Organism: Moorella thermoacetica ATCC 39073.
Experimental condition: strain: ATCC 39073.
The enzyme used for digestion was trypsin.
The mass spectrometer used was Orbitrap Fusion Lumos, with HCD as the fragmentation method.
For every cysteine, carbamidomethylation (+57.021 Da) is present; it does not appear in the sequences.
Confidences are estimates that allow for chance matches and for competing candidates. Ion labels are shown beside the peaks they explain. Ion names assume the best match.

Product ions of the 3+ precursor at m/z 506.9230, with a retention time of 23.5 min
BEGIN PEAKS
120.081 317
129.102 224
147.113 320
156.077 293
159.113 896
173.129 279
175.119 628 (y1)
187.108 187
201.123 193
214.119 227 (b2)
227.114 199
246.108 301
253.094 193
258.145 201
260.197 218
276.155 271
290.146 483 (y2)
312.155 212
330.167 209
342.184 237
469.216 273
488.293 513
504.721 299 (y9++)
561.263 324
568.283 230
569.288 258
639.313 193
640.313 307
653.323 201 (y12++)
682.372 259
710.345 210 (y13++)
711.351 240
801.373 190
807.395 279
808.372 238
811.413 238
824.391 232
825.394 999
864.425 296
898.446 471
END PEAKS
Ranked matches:
1) VNALIGTSSDRDDR	90%
Explained intensity: 17%
Cleavages seen: 5 of 13
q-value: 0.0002
Neutral mass: 1517.747 Da